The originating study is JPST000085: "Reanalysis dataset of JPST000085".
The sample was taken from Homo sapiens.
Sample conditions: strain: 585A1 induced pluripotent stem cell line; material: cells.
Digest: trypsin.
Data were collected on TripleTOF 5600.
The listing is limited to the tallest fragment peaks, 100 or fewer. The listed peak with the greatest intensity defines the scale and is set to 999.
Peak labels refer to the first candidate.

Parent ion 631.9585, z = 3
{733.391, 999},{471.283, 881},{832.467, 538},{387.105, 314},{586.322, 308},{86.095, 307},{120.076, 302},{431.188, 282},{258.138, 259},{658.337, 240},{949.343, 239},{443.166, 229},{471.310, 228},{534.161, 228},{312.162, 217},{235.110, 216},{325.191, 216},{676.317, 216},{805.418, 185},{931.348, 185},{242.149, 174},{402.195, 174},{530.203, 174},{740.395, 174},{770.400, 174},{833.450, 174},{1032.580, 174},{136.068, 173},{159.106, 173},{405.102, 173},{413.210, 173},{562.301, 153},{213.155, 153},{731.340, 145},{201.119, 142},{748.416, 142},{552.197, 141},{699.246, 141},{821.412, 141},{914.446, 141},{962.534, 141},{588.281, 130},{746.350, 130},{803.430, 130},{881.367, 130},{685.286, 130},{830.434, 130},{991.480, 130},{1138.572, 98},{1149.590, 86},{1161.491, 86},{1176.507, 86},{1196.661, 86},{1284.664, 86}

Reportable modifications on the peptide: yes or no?
The answer is yes: carbamidomethylation on C3.

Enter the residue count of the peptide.
15 residues long.

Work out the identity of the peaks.
586.322 -> y5 | 733.391 -> y6 +F | 832.467 -> y7 +V | 1032.580 -> y9 +SL | 405.102 -> b3 +EDC[+57.0215] | 699.246 -> b5 +FF | 949.343 -> b7 +YS | 1161.491 -> b9 +LV | 534.161 -> b4-H2O | 325.191 -> PVQ internal | 86.095 -> imm(L/I)

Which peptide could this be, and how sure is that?
EDC[+57.0215]FFYSLVFDPVQK, 0.99